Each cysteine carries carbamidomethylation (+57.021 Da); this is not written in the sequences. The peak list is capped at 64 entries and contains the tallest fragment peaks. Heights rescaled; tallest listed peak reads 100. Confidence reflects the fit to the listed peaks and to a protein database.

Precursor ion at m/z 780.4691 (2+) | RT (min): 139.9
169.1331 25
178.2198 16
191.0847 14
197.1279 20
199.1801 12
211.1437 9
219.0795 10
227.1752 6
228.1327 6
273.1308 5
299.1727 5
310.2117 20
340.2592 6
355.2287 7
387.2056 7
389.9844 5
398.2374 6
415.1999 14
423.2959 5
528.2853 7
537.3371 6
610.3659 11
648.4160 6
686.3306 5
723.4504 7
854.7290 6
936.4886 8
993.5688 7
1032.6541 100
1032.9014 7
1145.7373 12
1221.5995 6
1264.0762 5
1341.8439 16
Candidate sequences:
1. M[Oxidation]APVLPLVLPLQPR 90%
Chemical formula: C73H126N18O17S; Cleavages seen: 5 of 13; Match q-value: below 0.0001; Source protein: Rod outer segment membrane protein 1 (ROM1, Q03395); Observed mass: 1558.924 Da
Ions assigned:
y9	1032.6541
internal PV-CO	169.1331
internal PVL	310.2117
internal PV	197.1279
a2	191.0847
b4	415.1999
y10	1145.7373
y5	610.3659
b2	219.0795
internal LP	211.1437
a4	387.2056
b5	528.2853
y6	723.4504
internal VLPL	423.2959

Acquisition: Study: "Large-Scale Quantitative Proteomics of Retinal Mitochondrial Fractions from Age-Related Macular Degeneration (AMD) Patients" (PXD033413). The sample was obtained from Homo sapiens. Recorded for this sample: material: retinal pigment epithelium, organelle-enriched fraction; clinical group: early AMD (Minnesota Grading System stage 2). Cleavage enzyme: trypsin. Acquired on Orbitrap Fusion Lumos.